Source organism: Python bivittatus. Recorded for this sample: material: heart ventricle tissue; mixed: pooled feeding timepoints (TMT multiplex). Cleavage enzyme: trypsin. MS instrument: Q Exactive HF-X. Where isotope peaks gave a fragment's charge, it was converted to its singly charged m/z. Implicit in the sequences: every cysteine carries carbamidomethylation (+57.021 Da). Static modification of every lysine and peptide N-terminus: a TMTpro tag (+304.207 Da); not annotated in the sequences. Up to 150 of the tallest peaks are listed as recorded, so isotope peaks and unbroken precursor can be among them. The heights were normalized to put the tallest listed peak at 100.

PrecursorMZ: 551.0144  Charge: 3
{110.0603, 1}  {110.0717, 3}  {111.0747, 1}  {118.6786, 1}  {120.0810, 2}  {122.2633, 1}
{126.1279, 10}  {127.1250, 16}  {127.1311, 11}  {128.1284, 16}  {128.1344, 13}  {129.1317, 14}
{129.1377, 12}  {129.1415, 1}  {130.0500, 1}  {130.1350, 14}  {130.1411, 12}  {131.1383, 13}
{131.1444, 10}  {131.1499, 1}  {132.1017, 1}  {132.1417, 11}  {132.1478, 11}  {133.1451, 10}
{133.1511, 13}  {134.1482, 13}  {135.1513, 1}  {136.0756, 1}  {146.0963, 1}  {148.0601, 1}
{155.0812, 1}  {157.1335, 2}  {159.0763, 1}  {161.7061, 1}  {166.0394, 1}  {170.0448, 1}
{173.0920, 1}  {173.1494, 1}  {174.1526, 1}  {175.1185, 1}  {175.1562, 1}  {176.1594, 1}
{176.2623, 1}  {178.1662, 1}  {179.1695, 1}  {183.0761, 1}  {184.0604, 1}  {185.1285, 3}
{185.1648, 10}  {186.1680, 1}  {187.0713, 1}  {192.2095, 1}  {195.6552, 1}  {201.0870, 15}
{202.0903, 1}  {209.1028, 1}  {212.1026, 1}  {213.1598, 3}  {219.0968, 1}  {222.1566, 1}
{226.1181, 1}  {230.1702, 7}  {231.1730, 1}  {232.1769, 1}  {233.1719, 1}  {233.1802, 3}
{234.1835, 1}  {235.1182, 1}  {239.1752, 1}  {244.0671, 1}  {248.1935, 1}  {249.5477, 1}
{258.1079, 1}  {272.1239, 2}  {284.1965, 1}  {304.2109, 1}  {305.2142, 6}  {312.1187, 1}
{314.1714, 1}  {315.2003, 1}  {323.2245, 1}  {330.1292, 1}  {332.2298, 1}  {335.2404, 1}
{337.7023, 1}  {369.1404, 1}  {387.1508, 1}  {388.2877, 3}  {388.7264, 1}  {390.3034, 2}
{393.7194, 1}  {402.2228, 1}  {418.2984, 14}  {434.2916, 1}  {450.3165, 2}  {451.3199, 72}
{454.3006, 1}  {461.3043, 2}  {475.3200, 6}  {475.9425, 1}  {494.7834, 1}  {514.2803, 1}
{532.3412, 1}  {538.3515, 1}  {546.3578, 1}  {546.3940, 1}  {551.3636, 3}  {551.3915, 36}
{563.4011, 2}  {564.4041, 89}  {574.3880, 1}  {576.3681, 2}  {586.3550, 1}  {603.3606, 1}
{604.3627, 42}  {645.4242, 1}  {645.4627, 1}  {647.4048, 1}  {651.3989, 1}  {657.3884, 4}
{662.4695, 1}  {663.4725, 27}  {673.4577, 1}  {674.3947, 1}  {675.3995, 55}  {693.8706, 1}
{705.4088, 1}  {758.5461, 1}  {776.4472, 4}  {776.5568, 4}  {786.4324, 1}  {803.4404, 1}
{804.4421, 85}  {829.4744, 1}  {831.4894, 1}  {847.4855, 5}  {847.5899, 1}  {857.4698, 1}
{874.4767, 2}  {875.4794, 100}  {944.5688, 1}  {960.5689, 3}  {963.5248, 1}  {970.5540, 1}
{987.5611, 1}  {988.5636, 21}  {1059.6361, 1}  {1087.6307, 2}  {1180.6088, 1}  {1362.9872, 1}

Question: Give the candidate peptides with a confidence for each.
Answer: IGEAEALVIK - 0.99

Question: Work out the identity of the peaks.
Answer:
b_6 875.4794
y_2 564.4041
b_5 804.4421
y_1 451.3199
b_4 675.3995
b_3 604.3627
y_3 663.4725
b_7 988.5636
tag reporter 127.1250
tag reporter 128.1284
internal EA 201.0870
b_1 418.2984
tag reporter 130.1350
tag reporter 129.1317
tag reporter 131.1383
tag reporter 128.1344
tag reporter 134.1482
tag reporter 133.1511
tag reporter 129.1377
tag reporter 130.1411
tag reporter 132.1478
tag reporter 127.1311
tag reporter 132.1417
tag reporter 133.1451
internal LV-CO 185.1648
tag reporter 126.1279
tag reporter 131.1444
tag ion 305.2142
b_2 475.3200
a_6 847.4855
y_4 776.5568
b_4-H2O 657.3884
a_5 776.4472
internal LV 213.1598
internal AL 185.1285
a_7 960.5689
b_8 1087.6307
a_3 576.3681
internal AL-CO 157.1335
a_1 390.3034
internal AEA 272.1239
b_5-H2O 786.4324
internal EA-CO 173.0920
b_6-H2O 857.4698
y_5 847.5899
a_4 647.4048
internal ALV 284.1965
internal GE 187.0713
internal GEAE 387.1508
internal EA-H2O 183.0761
y_2-H2O 546.3940
y_1-NH3 434.2916
internal EA 13C 202.0903
internal LV-CO 13C 186.1680
internal EAE-H2O 312.1187
internal EAL 314.1714
internal GEA 258.1079
internal EAE 330.1292
y_3-H2O 645.4627
tag reporter 129.1415
b_7-H2O 970.5540
a_8 1059.6361
tag reporter 131.1499
b_3-H2O 586.3550
internal GE-CO 159.0763
y_4-H2O 758.5461
tag reporter 135.1513

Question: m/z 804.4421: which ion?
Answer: Peak m/z 804.4421 -> b_5: the first 5 residues (IGEAE), charge 1+.

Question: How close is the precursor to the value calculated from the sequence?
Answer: The m/z should be 551.0144 in theory, so the error is 0.0 ppm.

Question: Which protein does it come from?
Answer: Flotillin (FLOT2, A0A9F2WM40), residues 310 to 319.